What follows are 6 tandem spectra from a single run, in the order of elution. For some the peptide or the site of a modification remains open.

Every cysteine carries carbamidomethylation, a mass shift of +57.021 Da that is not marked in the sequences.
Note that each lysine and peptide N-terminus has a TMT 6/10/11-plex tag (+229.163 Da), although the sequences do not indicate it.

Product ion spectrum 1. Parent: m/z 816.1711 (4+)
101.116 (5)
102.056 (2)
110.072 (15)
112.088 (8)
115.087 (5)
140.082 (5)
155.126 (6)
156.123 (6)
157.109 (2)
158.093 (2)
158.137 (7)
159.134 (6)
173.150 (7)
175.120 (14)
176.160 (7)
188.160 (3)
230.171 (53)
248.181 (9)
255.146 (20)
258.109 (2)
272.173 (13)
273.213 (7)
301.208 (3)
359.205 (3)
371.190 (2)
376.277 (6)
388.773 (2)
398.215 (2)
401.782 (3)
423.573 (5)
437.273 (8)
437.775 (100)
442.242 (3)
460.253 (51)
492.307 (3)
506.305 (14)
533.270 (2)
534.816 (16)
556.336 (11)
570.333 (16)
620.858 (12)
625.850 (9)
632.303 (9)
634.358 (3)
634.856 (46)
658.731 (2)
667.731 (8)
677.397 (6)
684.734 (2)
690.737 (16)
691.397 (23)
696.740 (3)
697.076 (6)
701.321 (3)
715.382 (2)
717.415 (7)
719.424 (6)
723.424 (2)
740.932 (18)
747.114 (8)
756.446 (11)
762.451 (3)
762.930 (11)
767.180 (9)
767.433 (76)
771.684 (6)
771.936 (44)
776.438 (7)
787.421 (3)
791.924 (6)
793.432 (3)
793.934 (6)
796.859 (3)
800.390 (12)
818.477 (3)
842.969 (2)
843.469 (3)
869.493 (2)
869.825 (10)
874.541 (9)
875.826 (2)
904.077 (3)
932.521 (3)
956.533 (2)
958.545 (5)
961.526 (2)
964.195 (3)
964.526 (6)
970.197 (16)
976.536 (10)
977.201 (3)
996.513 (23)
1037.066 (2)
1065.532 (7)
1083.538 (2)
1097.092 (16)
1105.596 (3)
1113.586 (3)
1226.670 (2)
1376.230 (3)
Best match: AKTDHGAEIVYKS(ph)PVVS(ph)GDTSPR - about even; alternatively AKTDHGAEIVY(ph)KSPVVS(ph)GDTSPR - about even
Positional isomers that this scan does not fully resolve.
Protein match: Microtubule-associated protein tau (Mapt, P10637) | Protein's organism: Mus musculus | Observed mass: 3260.655 Da
Peak annotations for the first candidate: 437.775 is b4^2 | 230.171 is intact tag | 460.253 is y4 | 634.856 is b8^2 | 691.397 is b9^2 | 996.513 is y10-H3PO4 | 255.146 is y2-NH3 | 740.932 is b10^2 | 534.816 is b6^2 | 570.333 is b7^2 | 110.072 is imm H | 506.305 is b5^2 | 175.120 is y1 | 272.173 is y2 | 800.390 is y8-H3PO4 | 632.303 is y6 | 625.850 is b8-H2O^2 | 874.541 is b4 | 112.088 is imm R-NH3 | 667.731 is b12^3 | 273.213 is a1 | 423.573 is b8^3 | 301.208 is b1 | 442.242 is y4-H2O | 359.205 is y3 | 701.321 is y7-H3PO4 | 102.056 is imm E | 157.109 is y1-H2O | 158.093 is y1-NH3 | 258.109 is internal-GAE

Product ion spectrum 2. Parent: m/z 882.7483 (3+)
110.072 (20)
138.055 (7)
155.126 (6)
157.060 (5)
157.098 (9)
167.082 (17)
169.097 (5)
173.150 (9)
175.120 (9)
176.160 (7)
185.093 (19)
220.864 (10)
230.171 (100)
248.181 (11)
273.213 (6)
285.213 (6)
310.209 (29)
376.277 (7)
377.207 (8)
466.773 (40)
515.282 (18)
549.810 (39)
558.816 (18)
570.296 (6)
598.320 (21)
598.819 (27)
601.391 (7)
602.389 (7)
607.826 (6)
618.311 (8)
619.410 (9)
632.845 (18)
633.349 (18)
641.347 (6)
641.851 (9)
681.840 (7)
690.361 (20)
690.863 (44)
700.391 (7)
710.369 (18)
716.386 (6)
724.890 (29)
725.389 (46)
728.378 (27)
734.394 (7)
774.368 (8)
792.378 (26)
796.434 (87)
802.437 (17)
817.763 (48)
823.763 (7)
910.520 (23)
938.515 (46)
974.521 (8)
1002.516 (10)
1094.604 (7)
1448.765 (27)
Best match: M(ox)GPSSSPIPS(ph)PS(ph)PSPTDSKR - more likely than not
Observed mass: 2645.223 Da
Peak annotations: 230.171 is intact tag | 938.515 is b8-CH4SO | 466.773 is y6^2 | 549.810 is y8-H2O^2 | 310.209 is y3^2 | 728.378 is b6-CH4SO | 792.378 is b6 | 558.816 is y8^2 | 1002.516 is b8 | 641.851 is y10-H3PO4^2 | 175.120 is y1 | 619.410 is y3 | 377.207 is b1 | 974.521 is a8 | 774.368 is b6-H2O | 618.311 is b4 | 602.389 is y3-NH3 | 681.840 is y10-H2O^2 | 641.347 is b5-CH4SO

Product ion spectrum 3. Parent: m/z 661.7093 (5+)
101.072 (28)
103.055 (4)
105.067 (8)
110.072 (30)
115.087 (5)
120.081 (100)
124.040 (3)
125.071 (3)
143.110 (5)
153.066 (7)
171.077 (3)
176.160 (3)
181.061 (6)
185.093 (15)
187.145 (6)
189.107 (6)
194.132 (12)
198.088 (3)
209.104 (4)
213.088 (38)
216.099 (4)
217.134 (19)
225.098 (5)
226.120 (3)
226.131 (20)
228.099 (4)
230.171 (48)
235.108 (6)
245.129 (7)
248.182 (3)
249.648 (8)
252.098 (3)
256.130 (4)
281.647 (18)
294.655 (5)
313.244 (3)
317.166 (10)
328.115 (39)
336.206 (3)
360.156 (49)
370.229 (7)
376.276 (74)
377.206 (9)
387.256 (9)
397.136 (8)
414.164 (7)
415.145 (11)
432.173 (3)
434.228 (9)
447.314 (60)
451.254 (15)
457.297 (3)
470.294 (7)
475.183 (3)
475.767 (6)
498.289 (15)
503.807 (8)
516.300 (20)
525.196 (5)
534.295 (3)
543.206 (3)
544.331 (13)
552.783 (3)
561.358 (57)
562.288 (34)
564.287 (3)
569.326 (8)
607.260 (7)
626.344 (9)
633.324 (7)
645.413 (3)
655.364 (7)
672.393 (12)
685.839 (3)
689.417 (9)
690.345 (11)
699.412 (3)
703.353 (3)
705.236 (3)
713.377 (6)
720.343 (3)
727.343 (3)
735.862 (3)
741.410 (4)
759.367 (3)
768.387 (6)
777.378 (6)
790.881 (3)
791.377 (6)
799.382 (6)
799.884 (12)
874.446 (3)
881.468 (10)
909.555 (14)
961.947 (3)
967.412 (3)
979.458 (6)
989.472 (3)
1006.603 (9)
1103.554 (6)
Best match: M(ox)GQAGST(ph)ISNSHAQPFDFPDDSQNAK - about even; alternatively M(ox)GQAGSTISNS(ph)HAQPFDFPDDSQNAK - less likely; alternatively M(ox)GQAGSTIS(ph)NSHAQPFDFPDDSQNAK - less likely; alternatively M(ox)GQAGS(ph)TISNSHAQPFDFPDDSQNAK - less likely
Positional isomers that this scan does not fully resolve.
Protein match: Gap junction alpha-1 protein (Gja1, P23242) | Protein's organism: Mus musculus | Observed mass: 3303.510 Da
Peak annotations for the first candidate: 120.081 is imm F | 376.276 is y1 | 447.314 is y2 | 561.358 is y3 | 360.156 is internal-PFD | 230.171 is intact tag | 328.115 is internal-PDD | 562.288 is b3 | 110.072 is imm H | 101.072 is imm Q | 498.289 is b3-CH4SO | 544.331 is y3-NH3 | 672.393 is y4-NH3 | 799.884 is b14-H3PO4^2 13C | 690.345 is b5 | 415.145 is internal-PDDS | 377.206 is b1 | 626.344 is b5-CH4SO | 434.228 is b2 | 689.417 is y4 | 569.326 is b4-CH4SO | 633.324 is b4 | 370.229 is b2-CH4SO | 1103.554 is y8 | 777.378 is b6 | 799.382 is b14-H3PO4^2 | 713.377 is b6-CH4SO | 216.099 is internal-AGS | 759.367 is b6-H2O | 543.206 is internal-PDDSQ | 198.088 is internal-AGS-H2O | 874.446 is y6-NH3 | 475.183 is internal-DFPD | 534.295 is a3 | 989.472 is y7-NH3

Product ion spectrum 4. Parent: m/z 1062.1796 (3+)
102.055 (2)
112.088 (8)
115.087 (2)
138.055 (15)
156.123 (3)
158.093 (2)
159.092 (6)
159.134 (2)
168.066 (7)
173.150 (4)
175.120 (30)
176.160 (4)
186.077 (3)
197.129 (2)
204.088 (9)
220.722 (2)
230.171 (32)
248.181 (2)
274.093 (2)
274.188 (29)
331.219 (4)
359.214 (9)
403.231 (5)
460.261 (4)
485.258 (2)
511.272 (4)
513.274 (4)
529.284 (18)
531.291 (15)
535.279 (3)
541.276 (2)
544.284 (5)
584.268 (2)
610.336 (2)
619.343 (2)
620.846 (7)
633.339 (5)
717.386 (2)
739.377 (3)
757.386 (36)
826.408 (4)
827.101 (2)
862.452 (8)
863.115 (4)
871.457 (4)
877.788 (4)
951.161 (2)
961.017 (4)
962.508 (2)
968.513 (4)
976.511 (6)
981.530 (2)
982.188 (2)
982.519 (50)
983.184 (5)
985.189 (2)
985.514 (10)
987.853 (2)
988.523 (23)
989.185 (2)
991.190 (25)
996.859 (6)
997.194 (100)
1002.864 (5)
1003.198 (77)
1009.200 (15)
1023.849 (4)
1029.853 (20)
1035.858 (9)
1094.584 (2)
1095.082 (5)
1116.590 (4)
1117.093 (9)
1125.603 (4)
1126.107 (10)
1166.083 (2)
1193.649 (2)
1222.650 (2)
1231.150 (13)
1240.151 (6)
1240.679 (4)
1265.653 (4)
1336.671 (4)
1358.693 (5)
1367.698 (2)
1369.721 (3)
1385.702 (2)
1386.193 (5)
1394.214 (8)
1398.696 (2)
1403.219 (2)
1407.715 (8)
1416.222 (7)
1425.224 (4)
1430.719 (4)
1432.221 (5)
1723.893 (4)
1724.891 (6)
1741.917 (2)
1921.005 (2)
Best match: ETS(ph)PTRGEPVPAWEGKS(ph)PEQEVR - highly likely; alternatively ETSPT(ph)RGEPVPAWEGKS(ph)PEQEVR - less likely
Positional isomers that this scan does not fully resolve.
Matched intensity: 31% | Protein match: Microtubule-associated protein 1A (Map1a, Q9QYR6) | Protein's organism: Mus musculus | Observed mass: 3183.517 Da
Peak annotations for the first candidate: 757.386 is y6 | 230.171 is intact tag | 175.120 is y1 | 274.188 is y2 | 529.284 is b3-H3PO4 | 531.291 is y4 | 359.214 is b1 | 112.088 is imm R-NH3 | 862.452 is y13-H3PO4^2 | 620.846 is y9-H3PO4^2 | 159.092 is imm W | 1724.891 is y13-H3PO4 13C | 633.339 is b10-H3PO4^2 | 403.231 is y3 | 331.219 is a1 | 460.261 is b2 | 513.274 is y4-H2O | 1723.893 is y13-H3PO4 | 1240.679 is y9-H3PO4 | 826.408 is y7-H3PO4 | 739.377 is y6-H2O | 1369.721 is y10-H3PO4 | 535.279 is b8-H3PO4^2 | 102.055 is imm E | 584.268 is b8^2 | 717.386 is b12-H3PO4^2 | 541.276 is internal-PTRGE | 158.093 is y1-NH3

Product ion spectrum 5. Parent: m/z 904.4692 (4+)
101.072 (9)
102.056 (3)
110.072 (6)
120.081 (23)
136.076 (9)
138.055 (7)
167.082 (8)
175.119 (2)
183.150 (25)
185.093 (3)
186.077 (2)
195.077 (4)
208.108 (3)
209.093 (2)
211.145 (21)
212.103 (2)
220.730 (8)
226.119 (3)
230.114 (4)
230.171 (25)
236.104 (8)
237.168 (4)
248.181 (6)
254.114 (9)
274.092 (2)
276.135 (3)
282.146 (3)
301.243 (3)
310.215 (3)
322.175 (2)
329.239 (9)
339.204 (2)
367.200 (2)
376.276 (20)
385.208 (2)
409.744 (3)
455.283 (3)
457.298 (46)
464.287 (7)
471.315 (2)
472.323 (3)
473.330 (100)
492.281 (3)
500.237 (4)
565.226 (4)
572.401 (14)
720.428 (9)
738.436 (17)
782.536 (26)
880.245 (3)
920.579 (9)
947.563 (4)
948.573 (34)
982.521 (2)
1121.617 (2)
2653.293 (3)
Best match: VQPPSPLPSSIDSNSS(ph)PEEATQFQPIVPK - less likely; alternatively VQPPSPLPS(ph)SIDSNSSPEEATQFQPIVPK - less likely; alternatively VQPPSPLPSS(ph)IDSNSSPEEATQFQPIVPK - less likely; alternatively VQPPSPLPSSIDSNS(ph)SPEEATQFQPIVPK - less likely
Positional isomers that this scan does not fully resolve.
Observed mass: 3613.848 Da
Peak annotations for the first candidate: 473.330 is y2 | 457.298 is b2 | 948.573 is b7 | 782.536 is y5 | 230.171 is intact tag | 183.150 is internal-PL-CO | 120.081 is imm F | 211.145 is internal-PL | 376.276 is y1 | 738.436 is b5 | 572.401 is y3 | 101.072 is imm Q | 329.239 is b1 | 720.428 is b5-H2O | 920.579 is a7 | 167.082 is internal-PS-H2O | 230.114 is internal-TQ | 237.168 is y2^2 | 500.237 is internal-PSSID | 276.135 is internal-QF | 185.093 is internal-PS | 492.281 is internal-PPSPL | 102.056 is imm E | 310.215 is internal-PIV | 226.119 is internal-QP | 301.243 is a1 | 282.146 is internal-PPS | 212.103 is internal-TQ-H2O | 385.208 is internal-LPSS | 339.204 is internal-QPI

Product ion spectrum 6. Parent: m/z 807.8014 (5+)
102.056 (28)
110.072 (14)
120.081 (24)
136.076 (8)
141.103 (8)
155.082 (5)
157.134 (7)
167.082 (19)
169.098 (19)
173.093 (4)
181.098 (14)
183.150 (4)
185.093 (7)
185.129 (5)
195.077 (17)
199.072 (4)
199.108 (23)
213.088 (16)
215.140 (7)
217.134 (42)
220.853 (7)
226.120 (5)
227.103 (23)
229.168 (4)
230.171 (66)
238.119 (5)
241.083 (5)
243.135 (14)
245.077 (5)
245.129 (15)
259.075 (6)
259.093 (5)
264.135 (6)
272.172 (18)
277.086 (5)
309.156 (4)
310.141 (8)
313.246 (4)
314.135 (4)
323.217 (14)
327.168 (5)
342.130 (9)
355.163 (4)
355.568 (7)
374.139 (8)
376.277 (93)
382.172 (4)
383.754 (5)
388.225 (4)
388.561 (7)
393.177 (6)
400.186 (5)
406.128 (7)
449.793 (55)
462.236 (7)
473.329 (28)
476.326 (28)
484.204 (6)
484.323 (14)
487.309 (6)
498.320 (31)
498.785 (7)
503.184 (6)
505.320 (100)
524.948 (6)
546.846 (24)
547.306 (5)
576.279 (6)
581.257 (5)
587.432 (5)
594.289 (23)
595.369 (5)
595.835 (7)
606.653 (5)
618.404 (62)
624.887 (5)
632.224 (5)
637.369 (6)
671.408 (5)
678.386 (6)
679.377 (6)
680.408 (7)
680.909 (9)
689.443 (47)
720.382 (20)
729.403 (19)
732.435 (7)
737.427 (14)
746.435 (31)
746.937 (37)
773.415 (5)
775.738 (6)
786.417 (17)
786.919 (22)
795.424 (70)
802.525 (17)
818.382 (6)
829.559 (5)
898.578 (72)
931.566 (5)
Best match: KLES(ph)PPPSTNPFLEDETT(ph)PEM(ox)EELALEK - about even; alternatively KLES(ph)PPPSTNPFLEDET(ph)TPEM(ox)EELALEK - less likely; alternatively KLES(ph)PPPS(ph)TNPFLEDETTPEM(ox)EELALEK - less likely; alternatively KLES(ph)PPPST(ph)NPFLEDETTPEM(ox)EELALEK - less likely
Positional isomers that this scan does not fully resolve.
Protein match: Vacuolar protein sorting-associated protein 53 homolog (Vps53, Q8CCB4) | Protein's organism: Mus musculus | Observed mass: 4033.971 Da
Peak annotations for the first candidate: 505.320 is y2 | 376.277 is y1 | 898.578 is b4-H3PO4 | 795.424 is b10^2 | 230.171 is intact tag | 618.404 is y3 | 449.793 is b4-H3PO4^2 | 689.443 is y4 | 217.134 is internal-PF-CO | 746.937 is b10-H3PO4^2 13C | 746.435 is b10-H3PO4^2 | 498.320 is b5-H3PO4^2 | 102.056 is imm E | 546.846 is b6-H3PO4^2 | 120.081 is imm F | 227.103 is internal-PE | 199.108 is internal-PE-CO | 594.289 is internal-PPPSTN | 786.919 is b10-H2O^2 13C | 167.082 is internal-PS-H2O | 729.403 is b9-H2O^2 | 786.417 is b10-H2O^2 | 802.525 is y5 | 245.129 is internal-PF | 243.135 is internal-LE | 374.139 is internal-PEM(ox) | 185.093 is internal-PS | 406.128 is internal-EM(ox)E | 215.140 is internal-LE-CO | 498.785 is b4^2 | 595.835 is b6^2 | 157.134 is internal-LA-CO | 487.309 is y2-H2O | 259.075 is internal-EM(ox)-H2O | 503.184 is internal-PEM(ox)E | 587.432 is b1 | 931.566 is y6 | 595.369 is b7-H3PO4^2 | 245.077 is internal-ED | 241.083 is internal-EE-H2O | 829.559 is b3 | 185.129 is internal-LA | 632.224 is internal-PEM(ox)EE | 547.306 is b5^2 | 259.093 is internal-EE | 400.186 is internal-PSTN | 277.086 is internal-EM(ox)

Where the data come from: The sample originates from Mus musculus. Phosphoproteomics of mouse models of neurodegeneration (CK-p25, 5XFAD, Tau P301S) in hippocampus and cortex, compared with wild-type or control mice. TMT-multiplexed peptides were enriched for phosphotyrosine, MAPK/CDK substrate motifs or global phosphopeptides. Sample conditions: method: TMT labelled, phosphopeptide enrichment, LC-MS/MS. Cleaved with trypsin. Fragmentation was done with HCD.